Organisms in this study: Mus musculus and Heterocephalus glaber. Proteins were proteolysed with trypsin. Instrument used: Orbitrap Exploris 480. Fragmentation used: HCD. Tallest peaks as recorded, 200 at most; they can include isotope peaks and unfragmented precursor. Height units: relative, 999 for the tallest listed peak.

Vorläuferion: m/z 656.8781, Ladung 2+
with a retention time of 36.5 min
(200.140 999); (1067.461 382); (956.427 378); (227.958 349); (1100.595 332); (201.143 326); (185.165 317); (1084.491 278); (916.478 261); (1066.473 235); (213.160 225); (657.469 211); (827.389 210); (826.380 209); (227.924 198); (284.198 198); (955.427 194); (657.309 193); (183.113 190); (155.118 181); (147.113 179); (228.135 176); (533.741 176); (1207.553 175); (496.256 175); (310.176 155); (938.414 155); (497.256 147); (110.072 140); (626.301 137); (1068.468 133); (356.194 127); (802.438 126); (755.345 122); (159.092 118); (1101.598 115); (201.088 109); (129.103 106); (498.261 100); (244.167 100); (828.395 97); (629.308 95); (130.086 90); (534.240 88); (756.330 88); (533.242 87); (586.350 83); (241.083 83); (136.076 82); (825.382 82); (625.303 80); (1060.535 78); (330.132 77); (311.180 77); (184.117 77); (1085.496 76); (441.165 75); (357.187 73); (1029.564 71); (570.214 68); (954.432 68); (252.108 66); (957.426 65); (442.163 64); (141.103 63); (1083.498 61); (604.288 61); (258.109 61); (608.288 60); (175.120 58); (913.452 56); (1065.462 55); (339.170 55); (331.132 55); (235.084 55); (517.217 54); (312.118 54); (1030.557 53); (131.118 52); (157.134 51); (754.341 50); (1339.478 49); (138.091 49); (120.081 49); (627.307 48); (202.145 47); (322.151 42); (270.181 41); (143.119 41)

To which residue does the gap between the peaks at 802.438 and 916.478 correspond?
Gap 114.040: asparagine (N), residue mass 114.043.

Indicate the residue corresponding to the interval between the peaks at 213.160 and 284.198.
The spacing comes out at 71.038. That corresponds to alanine (A), residue mass 71.037.

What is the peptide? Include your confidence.
IVAINSELTQPK
Assignment confidence: secure, 99%

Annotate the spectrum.
ion	m/z
y1-H2O	129.103
y1-NH3	130.086
y1	147.113
a2	185.165
b2	213.160
y2	244.167
b3	284.198
y5	586.350
y7	802.438
y8	916.478
y9	1029.564
y10	1100.595
y10 isotope	1101.598
Looks chimeric with: NLQEAEEWYK [z=2] - b2 228.135, y2 310.176, b3 356.194, y3 496.256, y4 625.303, y5 754.341, y6 825.382